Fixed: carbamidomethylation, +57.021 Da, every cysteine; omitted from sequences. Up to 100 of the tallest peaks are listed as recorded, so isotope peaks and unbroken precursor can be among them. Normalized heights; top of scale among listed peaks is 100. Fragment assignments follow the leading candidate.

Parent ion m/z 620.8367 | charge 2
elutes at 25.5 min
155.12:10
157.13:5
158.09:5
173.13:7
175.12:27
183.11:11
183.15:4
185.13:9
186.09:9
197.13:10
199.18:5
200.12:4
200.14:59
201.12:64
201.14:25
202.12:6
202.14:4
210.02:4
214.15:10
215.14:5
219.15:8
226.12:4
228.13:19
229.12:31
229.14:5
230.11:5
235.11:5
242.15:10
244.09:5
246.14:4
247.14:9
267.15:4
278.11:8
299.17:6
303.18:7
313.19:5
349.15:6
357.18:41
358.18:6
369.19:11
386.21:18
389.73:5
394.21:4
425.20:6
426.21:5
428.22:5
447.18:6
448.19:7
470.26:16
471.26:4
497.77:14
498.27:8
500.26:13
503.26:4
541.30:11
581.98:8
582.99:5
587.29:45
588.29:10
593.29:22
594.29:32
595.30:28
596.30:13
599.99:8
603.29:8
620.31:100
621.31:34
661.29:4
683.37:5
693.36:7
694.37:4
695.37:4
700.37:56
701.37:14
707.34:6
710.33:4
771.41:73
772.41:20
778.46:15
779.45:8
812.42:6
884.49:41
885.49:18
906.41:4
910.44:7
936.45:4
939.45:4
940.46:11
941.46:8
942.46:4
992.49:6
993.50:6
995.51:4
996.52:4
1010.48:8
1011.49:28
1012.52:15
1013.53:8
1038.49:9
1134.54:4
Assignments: int LA-CO (157.13), y1-NH3 (158.09), y1 (175.12), int LA (185.13), a2 (201.12), a2 iso1 (202.12), int IQ-CO (214.15), b2 (229.12), int IQ (242.15), int QLA (313.19), b3 (357.18), b3 iso1 (358.18), y3-NH3 (369.19), y3 (386.21), b4 (470.26), b4 iso1 (471.26), y9-H2O++ (497.77), y9-H2O++ iso1 (498.27), y4 (500.26), b5 (541.30), y5 (587.29), y5 iso1 (588.29), y6 (700.37), y6 iso1 (701.37), y7 (771.41), y7 iso1 (772.41), y8 (884.49), y8 iso1 (885.49)
Likeliest peptide: DIQLAISNPNR
Estimated probability: 99%
PTMs: none; Precursor error: +1.4 ppm; Share of listed intensity explained: 44%; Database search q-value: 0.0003; Precursor neutral mass: 1239.659 Da

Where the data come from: The origin of the sample is Nicotiana benthamiana. Sample details: material: leaf; treatment: biotin labelling; time: 30 min; extract: streptavidin enrichment of biotinylated proteins. The digestion used trypsin. Instrument: Q Exactive, HCD.